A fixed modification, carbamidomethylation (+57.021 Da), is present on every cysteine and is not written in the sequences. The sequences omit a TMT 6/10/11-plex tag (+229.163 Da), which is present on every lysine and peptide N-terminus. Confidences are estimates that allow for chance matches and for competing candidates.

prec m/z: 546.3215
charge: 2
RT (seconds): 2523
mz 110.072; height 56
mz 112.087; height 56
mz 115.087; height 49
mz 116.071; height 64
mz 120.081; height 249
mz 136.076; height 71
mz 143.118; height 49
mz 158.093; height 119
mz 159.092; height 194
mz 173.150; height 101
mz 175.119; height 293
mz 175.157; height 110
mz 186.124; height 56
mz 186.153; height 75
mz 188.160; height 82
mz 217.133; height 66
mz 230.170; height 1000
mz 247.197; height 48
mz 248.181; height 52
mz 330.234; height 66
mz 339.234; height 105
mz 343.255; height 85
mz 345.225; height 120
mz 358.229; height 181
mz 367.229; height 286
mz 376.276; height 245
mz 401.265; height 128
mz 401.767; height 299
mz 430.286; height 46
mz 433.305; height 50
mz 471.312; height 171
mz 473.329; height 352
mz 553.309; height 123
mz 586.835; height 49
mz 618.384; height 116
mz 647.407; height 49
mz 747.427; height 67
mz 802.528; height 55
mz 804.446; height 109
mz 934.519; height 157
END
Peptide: QLFEGLR
How sure: 0.98
Modified residues: only the fixed ones
Formula: C47[13C]4H83N12[15N]O13
Monoisotopic mass: 1090.6338 Da
Bond coverage: 6 of 6
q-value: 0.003
Protein: Pyruvate kinase PKM isoform X2 (pkma, A0AC58HSQ3)
Position in protein: 417-423
Organism: Danio rerio
Observed mass: 1090.628 Da
Stretches of unproven order: none
Annotation: 112.087 -> immonium R-NH3 | 120.081 -> immonium F | 158.093 -> y1-NH3 | 175.119 -> y1 | 230.170 -> intact tag | 330.234 -> a1 | 345.225 -> y3 | 358.229 -> b1 | 471.312 -> b2 | 618.384 -> b3 | 747.427 -> b4 | 804.446 -> b5

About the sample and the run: Sample from Danio rerio. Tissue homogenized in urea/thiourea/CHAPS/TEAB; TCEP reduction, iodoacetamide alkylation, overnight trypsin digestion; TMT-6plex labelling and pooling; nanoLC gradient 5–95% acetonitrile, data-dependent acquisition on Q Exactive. Sample conditions: material: testis; time: 21 days exposure. The peptides come from proteins digested with trypsin. Acquisition was done on Q Exactive.